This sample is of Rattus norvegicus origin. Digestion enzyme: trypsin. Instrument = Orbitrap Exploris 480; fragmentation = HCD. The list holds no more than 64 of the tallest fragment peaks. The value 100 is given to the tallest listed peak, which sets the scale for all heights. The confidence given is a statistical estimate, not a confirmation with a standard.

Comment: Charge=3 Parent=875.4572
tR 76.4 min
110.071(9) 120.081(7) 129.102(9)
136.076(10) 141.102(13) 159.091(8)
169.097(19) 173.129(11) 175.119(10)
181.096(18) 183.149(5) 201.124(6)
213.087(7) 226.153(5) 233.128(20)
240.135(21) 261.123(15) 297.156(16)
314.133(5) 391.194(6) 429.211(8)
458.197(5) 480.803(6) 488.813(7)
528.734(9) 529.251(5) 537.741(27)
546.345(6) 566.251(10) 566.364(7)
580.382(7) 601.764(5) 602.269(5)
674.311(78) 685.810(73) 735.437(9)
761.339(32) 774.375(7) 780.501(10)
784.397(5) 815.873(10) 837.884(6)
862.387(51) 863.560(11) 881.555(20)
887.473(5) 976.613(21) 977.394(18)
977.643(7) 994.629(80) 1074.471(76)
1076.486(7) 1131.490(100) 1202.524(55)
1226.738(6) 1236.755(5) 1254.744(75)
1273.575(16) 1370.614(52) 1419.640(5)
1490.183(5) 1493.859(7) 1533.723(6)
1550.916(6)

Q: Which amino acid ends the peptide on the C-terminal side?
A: Arginine (R).

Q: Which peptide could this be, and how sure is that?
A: KPLLQSLTLPYPAAGPDTSPGESER
Chance of being right: 99%

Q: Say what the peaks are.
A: y11 at 1131.490 | b9 at 994.629 | y6 at 674.311 | y10 at 1074.471 | b11 at 1254.744 | y14++ at 685.810 | y12 at 1202.524 | y14 at 1370.614 | y8 at 862.387 | y7 at 761.339 | y10++ at 537.741 | internal PAA at 240.135 | b9-H2O at 976.613 | b8 at 881.555 | internal PY-CO at 233.128 | internal PA at 169.097 | y13 at 1273.575 | internal PAAG at 297.156 | internal PY at 261.123 | internal PA-CO at 141.102 | internal SL-CO at 173.129 | imm(Y) at 136.076 | y16++ at 815.873 | y11++ at 566.251 | y1 at 175.119 | b7 at 780.501 | y10-H2O++ at 528.734 | internal PYPA at 429.211 | b14 at 1493.859 | internal PD at 213.087 | b9-H2O++ at 488.813 | b5 at 580.382 | y3 at 391.194 | b10++ at 546.345 | b15 at 1550.916 | internal SL at 201.124 | y12++ 13C at 602.269 | b11-H2O at 1236.755 | y12++ at 601.764 | internal PDT at 314.133 | b2 at 226.153

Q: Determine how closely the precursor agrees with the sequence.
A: The calculated m/z is 875.4571, so the error is +0.2 ppm.

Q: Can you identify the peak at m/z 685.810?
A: The annotation at m/z 685.810 is y14++, which stands for the last 14 residues (PAAGPDTSPGESER), charge 2+.